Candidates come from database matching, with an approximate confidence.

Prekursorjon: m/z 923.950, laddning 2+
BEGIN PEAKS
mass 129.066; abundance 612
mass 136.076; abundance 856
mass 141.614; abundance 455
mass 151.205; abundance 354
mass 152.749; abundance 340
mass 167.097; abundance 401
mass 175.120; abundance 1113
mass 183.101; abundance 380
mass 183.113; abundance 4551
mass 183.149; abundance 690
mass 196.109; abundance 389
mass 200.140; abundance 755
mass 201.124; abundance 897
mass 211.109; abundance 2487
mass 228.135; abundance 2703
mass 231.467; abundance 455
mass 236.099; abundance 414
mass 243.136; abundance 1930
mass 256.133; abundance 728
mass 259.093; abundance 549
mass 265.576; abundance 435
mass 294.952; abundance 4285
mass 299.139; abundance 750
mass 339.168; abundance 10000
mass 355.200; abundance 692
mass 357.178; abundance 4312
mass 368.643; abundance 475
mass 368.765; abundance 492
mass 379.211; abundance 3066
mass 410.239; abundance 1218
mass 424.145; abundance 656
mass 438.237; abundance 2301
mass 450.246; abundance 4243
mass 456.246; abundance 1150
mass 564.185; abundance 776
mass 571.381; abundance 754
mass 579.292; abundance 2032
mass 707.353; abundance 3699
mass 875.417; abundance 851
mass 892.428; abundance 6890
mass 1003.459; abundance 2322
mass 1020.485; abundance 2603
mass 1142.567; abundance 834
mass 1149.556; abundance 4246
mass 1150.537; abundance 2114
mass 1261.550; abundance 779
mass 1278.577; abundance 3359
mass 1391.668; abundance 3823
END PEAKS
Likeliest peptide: EVQVLEEQGQQEAGFR 0.99
PTMs: none
Neutral mass: 1845.885 Da
Peak annotations:
- internal-AG, 129.066
- y1, 175.120
- internal-VQ-28, 200.140
- a2, 201.124
- b2-18, 211.109
- internal-VQ, 228.135
- internal-LE, 243.136
- internal-EE, 259.093
- b3-18, 339.168
- b3, 357.178
- y3, 379.211
- b4-18, 438.237
- y4, 450.246
- b4, 456.246
- y5, 579.292
- y6, 707.353
- y8-17, 875.417
- y8, 892.428
- y9-17, 1003.459
- y9, 1020.485
- y11-17, 1261.550
- y11, 1278.577
- y12, 1391.668

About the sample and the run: The sample was prepared from Homo sapiens. Peptide fragmentation: HCD.